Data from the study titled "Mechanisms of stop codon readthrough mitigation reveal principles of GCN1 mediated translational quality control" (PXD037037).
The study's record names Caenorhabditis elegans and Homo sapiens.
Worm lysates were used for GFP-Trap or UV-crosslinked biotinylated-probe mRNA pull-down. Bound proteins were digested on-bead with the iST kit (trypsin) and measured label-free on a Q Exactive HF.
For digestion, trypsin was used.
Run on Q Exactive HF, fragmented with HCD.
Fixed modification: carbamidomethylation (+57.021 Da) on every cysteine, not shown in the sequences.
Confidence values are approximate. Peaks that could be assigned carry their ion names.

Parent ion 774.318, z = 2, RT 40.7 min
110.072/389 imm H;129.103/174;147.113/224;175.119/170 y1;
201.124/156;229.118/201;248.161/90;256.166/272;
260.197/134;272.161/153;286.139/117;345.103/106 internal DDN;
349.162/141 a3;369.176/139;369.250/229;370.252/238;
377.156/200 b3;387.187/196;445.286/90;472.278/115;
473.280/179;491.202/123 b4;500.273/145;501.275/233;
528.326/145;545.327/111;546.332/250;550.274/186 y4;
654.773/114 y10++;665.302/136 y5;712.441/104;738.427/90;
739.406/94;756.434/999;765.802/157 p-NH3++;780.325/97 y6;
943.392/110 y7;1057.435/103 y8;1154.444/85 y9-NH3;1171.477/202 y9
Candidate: [Gln->pyro-Glu]-QQHNNYDDNFNR
Match confidence: 0.99
Monoisotopic mass: 1546.6185 Da; Cleavages seen: 8 of 11; From protein: Protein pat-12 (pat-12, Q95QA6); Position in protein: 440-451; Protein's organism: Caenorhabditis elegans; Measured neutral mass: 1546.621 Da; Residues the ladder does not order: Q1-Q2, N9-N11